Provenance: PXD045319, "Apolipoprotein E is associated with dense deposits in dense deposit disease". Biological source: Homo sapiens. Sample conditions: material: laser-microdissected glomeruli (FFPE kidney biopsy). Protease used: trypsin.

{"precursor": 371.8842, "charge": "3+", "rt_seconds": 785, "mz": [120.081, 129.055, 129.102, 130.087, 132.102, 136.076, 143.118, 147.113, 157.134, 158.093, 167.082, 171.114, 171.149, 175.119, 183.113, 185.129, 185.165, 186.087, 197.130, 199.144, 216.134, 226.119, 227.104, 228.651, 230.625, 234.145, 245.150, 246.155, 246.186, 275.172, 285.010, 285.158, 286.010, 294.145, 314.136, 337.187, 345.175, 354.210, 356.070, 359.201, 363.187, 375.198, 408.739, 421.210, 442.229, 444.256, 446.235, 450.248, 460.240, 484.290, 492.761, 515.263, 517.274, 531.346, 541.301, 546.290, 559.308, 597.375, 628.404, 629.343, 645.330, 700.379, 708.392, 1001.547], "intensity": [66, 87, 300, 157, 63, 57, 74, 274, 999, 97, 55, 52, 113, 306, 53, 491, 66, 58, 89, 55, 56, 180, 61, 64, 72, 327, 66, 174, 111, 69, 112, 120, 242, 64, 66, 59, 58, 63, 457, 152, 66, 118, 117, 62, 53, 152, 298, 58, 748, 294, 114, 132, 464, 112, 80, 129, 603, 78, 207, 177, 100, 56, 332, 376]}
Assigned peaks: 175.12 is y1, 246.16 is y2, 375.20 is y3, 446.24 is y4, 517.27 is y5, 484.29 is b5, 597.38 is b6, 158.09 is y1-17, 183.11 is b2-17
Suggested sequence: KAQGVLAAQ(deam)AR
Confidence: almost certain, 99%
Mods: deamidation on Q9
Elemental formula: C47H84N16O15
Calculated mass: 1112.6302 Da
Cleavages seen: 6 of 10
Order not shown by the fragments: K1-V5